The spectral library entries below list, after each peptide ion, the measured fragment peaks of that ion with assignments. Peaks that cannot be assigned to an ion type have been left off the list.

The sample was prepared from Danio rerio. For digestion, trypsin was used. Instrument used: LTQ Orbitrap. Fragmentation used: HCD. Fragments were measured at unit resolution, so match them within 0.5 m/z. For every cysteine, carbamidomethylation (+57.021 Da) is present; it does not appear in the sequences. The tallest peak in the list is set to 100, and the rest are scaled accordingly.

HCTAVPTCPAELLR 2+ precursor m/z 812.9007
mz:175.14 int:3 y1;
mz:270.12 int:3 a2;
mz:281.09 int:3 b2-NH3;
mz:298.09 int:31 b2;
mz:399.20 int:5 b3;
mz:401.39 int:2 y3;
mz:452.15 int:4 b4-H2O;
mz:470.16 int:12 b4;
mz:528.82 int:3 y9^2;
mz:541.25 int:12 a5;
mz:551.26 int:4 b5-H2O;
mz:569.26 int:33 b5;
mz:570.20 int:6 b5+i;
mz:698.39 int:3 y6;
mz:804.05 int:11 precursor-H2O^2;
mz:858.50 int:2 y7;
mz:959.48 int:2 y8;
mz:1039.53 int:2 y9-NH3;
mz:1056.55 int:100 y9;
mz:1057.49 int:37 y9+i;
mz:1155.61 int:11 y10;
mz:1156.55 int:5 y10+i;
mz:1226.64 int:14 y11;
mz:1227.68 int:5 y11+i;
mz:1327.67 int:32 y12;
mz:1328.67 int:14 y12+i;
mz:1487.70 int:9 y13;
mz:1488.68 int:6 y13+i
Conf.: 99%